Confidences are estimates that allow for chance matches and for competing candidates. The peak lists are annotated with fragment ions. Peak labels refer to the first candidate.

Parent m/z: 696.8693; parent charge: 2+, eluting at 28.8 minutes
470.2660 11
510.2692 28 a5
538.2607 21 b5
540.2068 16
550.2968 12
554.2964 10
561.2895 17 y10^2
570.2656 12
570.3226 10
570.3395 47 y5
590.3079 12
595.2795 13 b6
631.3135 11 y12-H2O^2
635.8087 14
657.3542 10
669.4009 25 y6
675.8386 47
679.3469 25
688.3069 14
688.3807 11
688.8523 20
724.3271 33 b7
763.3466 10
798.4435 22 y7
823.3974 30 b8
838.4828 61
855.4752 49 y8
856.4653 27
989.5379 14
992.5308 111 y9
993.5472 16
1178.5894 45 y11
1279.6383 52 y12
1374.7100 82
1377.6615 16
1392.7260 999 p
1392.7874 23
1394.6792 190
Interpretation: LTGEHGEVPAVQR
Match confidence: confident, 99%
PTMs: none; Chemical formula: C59H97N19O20; Calculated monoisotopic mass: 1391.7157 Da; Share of listed intensity explained: 69%; Backbone bonds with an ion: 8 of 12; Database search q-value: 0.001; Cleavage: one end was not made by the enzyme; Order not fixed by the main ion series: P9-R13

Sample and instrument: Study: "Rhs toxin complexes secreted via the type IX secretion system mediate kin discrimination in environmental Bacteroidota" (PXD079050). The sample material stems from Chryseobacterium nematophagum. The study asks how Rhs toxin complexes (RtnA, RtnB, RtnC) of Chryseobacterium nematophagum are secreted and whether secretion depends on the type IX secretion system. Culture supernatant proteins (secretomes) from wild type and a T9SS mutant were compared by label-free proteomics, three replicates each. Cleaved with trypsin. Instrument used: timsTOF HT.